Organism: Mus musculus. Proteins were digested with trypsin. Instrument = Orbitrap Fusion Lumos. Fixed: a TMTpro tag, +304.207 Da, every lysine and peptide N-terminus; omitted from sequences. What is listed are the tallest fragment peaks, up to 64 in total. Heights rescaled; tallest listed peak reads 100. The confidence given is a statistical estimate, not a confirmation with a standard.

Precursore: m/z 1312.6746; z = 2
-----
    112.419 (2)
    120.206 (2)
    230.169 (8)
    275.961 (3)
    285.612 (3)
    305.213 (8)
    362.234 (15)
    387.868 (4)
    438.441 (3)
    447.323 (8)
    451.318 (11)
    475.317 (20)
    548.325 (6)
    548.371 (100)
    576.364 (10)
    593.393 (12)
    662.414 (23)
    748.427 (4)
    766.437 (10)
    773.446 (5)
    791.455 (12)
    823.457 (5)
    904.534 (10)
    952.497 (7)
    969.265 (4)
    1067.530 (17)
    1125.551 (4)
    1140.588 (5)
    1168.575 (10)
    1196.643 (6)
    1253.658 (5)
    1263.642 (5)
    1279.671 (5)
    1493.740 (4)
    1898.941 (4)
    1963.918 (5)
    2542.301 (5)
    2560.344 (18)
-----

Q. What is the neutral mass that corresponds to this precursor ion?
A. Multiplying (m/z − 1.00728) by 2 gives a neutral mass of 2623.335 Da.

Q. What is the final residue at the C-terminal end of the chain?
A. The residue is lysine (K).

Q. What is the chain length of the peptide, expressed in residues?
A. The peptide has 17 residues.

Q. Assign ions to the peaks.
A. [(305.21, "intact tag"), (362.23, "b1"), (447.32, "a2"), (451.32, "y1"), (475.32, "b2"), (548.37, "y2"), (576.36, "b3"), (662.41, "y3"), (748.43, "b4-H2O"), (766.44, "b4"), (773.45, "y4-H2O"), (791.46, "y4"), (823.46, "b5"), (904.53, "y5"), (952.50, "b6"), (1067.53, "b7"), (1140.59, "a8"), (1168.58, "b8"), (1196.64, "y7"), (1263.64, "b9-H2O"), (1493.74, "b11-CH4SO")]

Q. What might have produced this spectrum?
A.
#1 GITW(kyn)GEDTLM(ox)EYLENPK	90%

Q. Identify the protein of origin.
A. Cytochrome c, somatic (Cycs, P62897), residues 57 to 73.

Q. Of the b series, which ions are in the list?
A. b1, b2, b3, b4, b5, b6, b7 and b8.

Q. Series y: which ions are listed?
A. y1, y2, y3, y4, y5 and y7.

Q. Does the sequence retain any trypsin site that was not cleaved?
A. None.